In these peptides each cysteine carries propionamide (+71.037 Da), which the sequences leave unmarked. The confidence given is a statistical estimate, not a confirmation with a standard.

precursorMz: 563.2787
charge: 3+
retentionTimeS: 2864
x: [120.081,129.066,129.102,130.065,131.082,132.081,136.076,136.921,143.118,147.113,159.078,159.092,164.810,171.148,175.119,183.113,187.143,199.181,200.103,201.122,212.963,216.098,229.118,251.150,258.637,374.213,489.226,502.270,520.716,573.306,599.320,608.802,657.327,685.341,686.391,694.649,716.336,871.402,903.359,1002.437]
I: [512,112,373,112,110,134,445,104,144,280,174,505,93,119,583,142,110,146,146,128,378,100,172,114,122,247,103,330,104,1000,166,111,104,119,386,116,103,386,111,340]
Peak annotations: 175.119: y1 +R; 374.213: y3 +AQ; 502.270: y4 +Q; 573.306: y5 +A; 686.391: y6 +L; 871.402: b7; 1002.437: b8 +M; 200.103: internal AQ; 120.081: imm F; 136.076: imm Y
ID: KFM(ox)VGYEMLAQAQR - very likely, 85%; else other - long shot, 15%
Formula: C74H118N20O21S2; Calculated monoisotopic mass: 1686.8222 Da; Error: -4.7 ppm; Intensity explained: 48%; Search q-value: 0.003; Protein: Galactose-1-phosphate uridylyltransferase (GALT, A0AAF6DM13); Position in protein: 332-345; Order taken from the database: K1-E7, A12-Q13

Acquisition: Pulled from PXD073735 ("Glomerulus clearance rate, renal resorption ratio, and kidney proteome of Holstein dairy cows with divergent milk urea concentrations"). Derived from Bos taurus. Recorded for this sample: strain: German Holstein; material: kidney cortex and medulla; medium: total mixed ration, 15% crude protein. Proteins were cut into peptides with trypsin. Spectrometer: Q Exactive HF.